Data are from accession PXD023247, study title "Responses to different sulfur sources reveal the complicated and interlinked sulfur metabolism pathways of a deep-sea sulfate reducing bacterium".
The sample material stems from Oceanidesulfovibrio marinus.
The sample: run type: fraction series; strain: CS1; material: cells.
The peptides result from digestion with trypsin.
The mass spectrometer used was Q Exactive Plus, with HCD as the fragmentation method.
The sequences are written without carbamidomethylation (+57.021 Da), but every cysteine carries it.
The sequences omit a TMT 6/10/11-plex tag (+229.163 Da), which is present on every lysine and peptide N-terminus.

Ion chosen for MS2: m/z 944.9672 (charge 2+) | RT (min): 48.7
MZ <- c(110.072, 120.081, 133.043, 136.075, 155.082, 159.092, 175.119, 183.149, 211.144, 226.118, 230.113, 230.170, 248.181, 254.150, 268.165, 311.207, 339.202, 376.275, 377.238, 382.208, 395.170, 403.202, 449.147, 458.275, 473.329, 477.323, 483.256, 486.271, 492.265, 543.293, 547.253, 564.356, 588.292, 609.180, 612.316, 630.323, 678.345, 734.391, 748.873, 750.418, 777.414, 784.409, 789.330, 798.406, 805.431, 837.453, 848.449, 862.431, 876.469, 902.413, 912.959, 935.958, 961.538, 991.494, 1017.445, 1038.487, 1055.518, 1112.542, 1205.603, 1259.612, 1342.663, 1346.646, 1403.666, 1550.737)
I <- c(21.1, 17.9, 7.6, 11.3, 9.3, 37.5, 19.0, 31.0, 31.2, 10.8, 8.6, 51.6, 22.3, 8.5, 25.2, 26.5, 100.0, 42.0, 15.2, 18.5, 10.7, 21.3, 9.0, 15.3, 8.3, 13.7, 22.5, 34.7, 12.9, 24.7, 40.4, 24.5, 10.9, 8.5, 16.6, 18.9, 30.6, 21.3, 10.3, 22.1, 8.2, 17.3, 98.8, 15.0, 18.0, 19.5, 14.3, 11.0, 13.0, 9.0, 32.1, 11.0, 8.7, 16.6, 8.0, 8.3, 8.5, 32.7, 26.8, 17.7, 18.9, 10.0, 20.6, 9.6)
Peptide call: FWDVALEDHPGVQM(ox) (0.90)
Molecular formula: C83[13C]4H126N19[15N]O25S | Calculated mass: 1887.9028 Da | Explained intensity: 32% | Cleavages seen: 10 of 13 | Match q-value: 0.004 | Cleavage: one end was not made by the enzyme
Peak annotations: imm(H) at 110.072 | imm(F) at 120.081 | imm(W) at 159.092 | y2-CH4SO at 230.113 | intact tag at 230.170 | int. PGV at 254.150 | b1 at 377.238 | int. PGVQ at 382.208 | y5-CH4SO at 483.256 | y5 at 547.253 | b3 at 678.345 | b11++ at 748.873 | b4 at 777.414 | b12++ at 798.406 | b5 at 848.449 | b13++ at 862.431 | parent-CH4SO++ at 912.959 | parent-H2O++ at 935.958 | b6 at 961.538 | b8 at 1205.603 | b9 at 1342.663